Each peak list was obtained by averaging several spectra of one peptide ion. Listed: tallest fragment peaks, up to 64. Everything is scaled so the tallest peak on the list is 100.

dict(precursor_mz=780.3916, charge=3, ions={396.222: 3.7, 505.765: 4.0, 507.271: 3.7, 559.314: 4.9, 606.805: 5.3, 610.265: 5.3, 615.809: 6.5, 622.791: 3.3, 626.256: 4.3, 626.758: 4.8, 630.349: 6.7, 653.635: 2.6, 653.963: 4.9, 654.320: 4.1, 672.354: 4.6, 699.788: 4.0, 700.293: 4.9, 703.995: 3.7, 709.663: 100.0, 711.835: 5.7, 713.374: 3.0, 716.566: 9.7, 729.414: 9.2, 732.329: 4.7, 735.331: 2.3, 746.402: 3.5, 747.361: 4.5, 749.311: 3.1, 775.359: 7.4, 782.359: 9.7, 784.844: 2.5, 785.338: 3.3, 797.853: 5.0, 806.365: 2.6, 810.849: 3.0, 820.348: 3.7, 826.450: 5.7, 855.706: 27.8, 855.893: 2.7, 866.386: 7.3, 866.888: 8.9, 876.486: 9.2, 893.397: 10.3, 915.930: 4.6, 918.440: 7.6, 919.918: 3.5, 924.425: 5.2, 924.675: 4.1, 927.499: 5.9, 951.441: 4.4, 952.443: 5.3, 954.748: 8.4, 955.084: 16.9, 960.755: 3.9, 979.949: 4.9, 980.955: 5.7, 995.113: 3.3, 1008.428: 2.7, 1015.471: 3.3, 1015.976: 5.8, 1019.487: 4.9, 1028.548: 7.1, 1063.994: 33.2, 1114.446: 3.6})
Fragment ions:
y(5) 559.314
y(6) +A 630.349
y(7) +V 729.414
y(8) +F 876.486
y(9)²⁺ +H 507.271
y(11)²⁺ +YM 654.320
y(12)²⁺ +D 711.835
y(14)²⁺ +GD 797.853
y(15)²⁺ +H 866.386
y(16)²⁺ +V 915.930
y(17)²⁺ +A 951.441
y(18)²⁺ +G 979.949
y(19)²⁺ +A 1015.471
y(20)²⁺ +P 1063.994
y(20)³⁺ 709.663
y(21)³⁺ +I 747.361
b(14)²⁺ 732.329
PAGAV internal 396.222
y(15)²⁺ isotope 866.888
y(19)²⁺ isotope 1015.976
Suggested sequence: VIPAGAVHGDDYMHFVAGDLVR
ID confidence: almost certain, 99%
Molecular formula: C105H159N29O30S; Monoisotopic mass: 2338.1528 Da; Share of listed intensity explained: 49%; Bonds covered: 15 of 21

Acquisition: Sample source (organism): Zea mays. Spectra were acquired by CID fragmentation.